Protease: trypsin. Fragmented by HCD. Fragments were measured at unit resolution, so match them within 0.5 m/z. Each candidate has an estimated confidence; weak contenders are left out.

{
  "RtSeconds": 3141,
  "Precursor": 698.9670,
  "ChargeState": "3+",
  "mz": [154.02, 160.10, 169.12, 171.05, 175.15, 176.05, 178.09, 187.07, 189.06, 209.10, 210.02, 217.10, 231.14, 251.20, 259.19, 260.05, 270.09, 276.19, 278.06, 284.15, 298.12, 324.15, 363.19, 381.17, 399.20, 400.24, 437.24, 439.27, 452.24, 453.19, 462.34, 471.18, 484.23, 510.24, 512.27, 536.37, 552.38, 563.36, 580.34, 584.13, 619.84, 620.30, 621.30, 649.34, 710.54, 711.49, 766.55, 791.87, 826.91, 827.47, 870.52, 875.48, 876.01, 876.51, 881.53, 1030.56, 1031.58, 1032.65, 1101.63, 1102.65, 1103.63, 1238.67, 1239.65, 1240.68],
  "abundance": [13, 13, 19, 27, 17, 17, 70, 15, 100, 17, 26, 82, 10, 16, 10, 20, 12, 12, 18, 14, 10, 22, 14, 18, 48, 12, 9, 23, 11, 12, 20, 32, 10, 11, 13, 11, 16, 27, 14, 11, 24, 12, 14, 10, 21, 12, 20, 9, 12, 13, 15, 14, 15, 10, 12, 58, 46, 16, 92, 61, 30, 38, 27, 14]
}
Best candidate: SEEPADDLHAC[Carbamidomethyl]C[Carbamidomethyl]FTSVTR (0.99)
PTMs: carbamidomethylation on C11 and carbamidomethylation on C12
Calculated monoisotopic mass: 2093.8783 Da
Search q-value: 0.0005
Order taken from the database: S1-E2, A5-L8, S15-V16
Marked peaks: 189.06 -> a2; 1101.63 -> y9; 217.10 -> b2; 1102.65 -> y9 M+1; 1030.56 -> y8; 1031.58 -> y8 M+1; 1238.67 -> y10; 563.36 -> y5; 1239.65 -> y10 M+1; 619.84 -> y10(2+); 710.54 -> y6; 462.34 -> y4; 175.15 -> y1; 870.52 -> y7; 875.48 -> y15(2+); 711.49 -> y6 M+1; 826.91 -> y14(2+); 276.19 -> y2; 259.19 -> y2-NH3